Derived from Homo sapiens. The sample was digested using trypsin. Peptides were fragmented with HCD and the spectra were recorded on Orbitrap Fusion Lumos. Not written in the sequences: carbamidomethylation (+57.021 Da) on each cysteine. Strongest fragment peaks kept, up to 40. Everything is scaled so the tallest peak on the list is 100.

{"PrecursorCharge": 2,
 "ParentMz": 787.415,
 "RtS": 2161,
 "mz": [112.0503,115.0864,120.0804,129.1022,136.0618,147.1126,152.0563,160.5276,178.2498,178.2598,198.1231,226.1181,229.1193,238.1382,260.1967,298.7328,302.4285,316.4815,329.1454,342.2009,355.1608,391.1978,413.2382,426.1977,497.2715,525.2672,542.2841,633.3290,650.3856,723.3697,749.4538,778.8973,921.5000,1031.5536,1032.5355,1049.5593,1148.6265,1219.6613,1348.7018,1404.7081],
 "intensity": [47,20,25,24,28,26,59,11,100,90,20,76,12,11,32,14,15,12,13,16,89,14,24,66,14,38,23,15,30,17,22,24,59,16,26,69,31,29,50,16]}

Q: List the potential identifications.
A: PQEAVQGDVGSFVLK [near certain, 99%]

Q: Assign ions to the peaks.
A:
| m/z | ion |
|---|---|
| 120.0804 | imm(F) |
| 129.1022 | y1-H2O |
| 147.1126 | y1 |
| 198.1231 | a2 |
| 226.1181 | b2 |
| 260.1967 | y2 |
| 329.1454 | internal QEA |
| 355.1608 | b3 |
| 391.1978 | internal VGSF |
| 426.1977 | b4 |
| 497.2715 | a5 |
| 525.2672 | b5 |
| 650.3856 | y6 |
| 749.4538 | y7 |
| 778.8973 | p-NH3++ |
| 921.5000 | y9 |
| 1031.5536 | y10-H2O |
| 1032.5355 | y10-NH3 |
| 1049.5593 | y10 |
| 1148.6265 | y11 |
| 1219.6613 | y12 |
| 1348.7018 | y13 |

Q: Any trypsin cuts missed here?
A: Count: 0.